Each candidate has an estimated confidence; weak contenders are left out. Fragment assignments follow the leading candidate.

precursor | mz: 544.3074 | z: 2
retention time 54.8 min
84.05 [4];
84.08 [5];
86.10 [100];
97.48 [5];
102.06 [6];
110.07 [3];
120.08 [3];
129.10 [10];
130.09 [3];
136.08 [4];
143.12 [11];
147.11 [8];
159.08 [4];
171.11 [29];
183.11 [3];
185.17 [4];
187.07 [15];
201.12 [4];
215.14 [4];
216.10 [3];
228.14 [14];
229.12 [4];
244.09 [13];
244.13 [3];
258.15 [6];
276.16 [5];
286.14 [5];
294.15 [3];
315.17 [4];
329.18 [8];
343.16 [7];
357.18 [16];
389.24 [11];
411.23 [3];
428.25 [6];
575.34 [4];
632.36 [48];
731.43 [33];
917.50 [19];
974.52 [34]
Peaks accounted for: 147.11 y_1 +K; 276.16 y_2 +E; 389.24 y_3 +L; 575.34 y_5 +SV; 632.36 y_6 +G; 731.43 y_7 +V; 917.50 y_9 +GE; 974.52 y_10 +G; 171.11 b_2 +LG; 228.14 b_3 +G; 357.18 b_4 +E; 129.10 y_1-H2O; 130.09 y_1-NH3; 258.15 y_2-H2O; 143.12 a_2; 329.18 a_4; 159.08 int GE-CO; 187.07 int GE; 201.12 int EV-CO; 229.12 int EV; 244.09 int GGE; 244.13 int VGS; 286.14 int GEV; 343.16 int GGEV; 84.05 Imm-E-H2O; 84.08 Imm-K-NH3; 86.10 Imm-L/I; 102.06 Imm-E
Assignment: LGGEVGSVLEK, secure
Mods: none | Intensity explained: 90% | Cleavages seen: 9 of 10 | Precursor neutral mass: 1086.600 Da | Specificity: one end was not made by the enzyme

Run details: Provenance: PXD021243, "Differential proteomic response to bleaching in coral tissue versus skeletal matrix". Inner skeleton pieces sonicated in urea/bicarbonate, reduced with TCEP, alkylated with iodoacetamide, trypsin digested, desalted on spin columns; label-free nanoLC-MS/MS on a fused silica capillary column with Q Exactive Plus. Sample details: organism: Montipora capitata; material: skeletal matrix; treatment: non-bleached. Proteolysis was carried out with trypsin. The experiment used HCD for fragmentation.